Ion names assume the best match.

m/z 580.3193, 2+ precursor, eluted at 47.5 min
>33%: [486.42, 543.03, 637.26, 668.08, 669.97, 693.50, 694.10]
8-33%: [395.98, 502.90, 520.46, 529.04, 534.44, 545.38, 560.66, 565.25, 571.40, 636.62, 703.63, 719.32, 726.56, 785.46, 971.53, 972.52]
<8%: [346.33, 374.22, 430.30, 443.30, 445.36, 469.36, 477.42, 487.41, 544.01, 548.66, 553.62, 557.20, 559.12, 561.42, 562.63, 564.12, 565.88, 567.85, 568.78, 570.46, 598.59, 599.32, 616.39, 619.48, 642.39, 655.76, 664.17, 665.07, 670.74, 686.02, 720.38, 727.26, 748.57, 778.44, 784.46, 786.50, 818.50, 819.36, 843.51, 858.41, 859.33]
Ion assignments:
  529.04 y5
  843.51 y8
  502.90 b5
  858.41 b8
  486.42 y9++ or b9++
  543.03 b10++ or y10-H2O++
  971.53 y9 or b9
  571.40 precursor-H2O++
  859.33 b8 iso1
Potential peptides:
* GMQADKVQILG - good
Molecular formula: C49H86N14O16S | Theoretical neutral mass: 1158.6067 Da | Error: +15.0 ppm | Share of listed intensity explained: 29% | Backbone bonds with an ion: 4 of 10 | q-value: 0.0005

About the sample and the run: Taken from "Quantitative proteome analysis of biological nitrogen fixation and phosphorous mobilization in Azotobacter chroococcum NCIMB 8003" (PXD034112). Sample details: organism: Azotobacter chroococcum; strain: NCIMB 8003; material: cells. Digestion was done with trypsin. These are CID spectra acquired on Orbitrap Fusion. Low-resolution MS/MS; allow 0.5 m/z on fragment masses.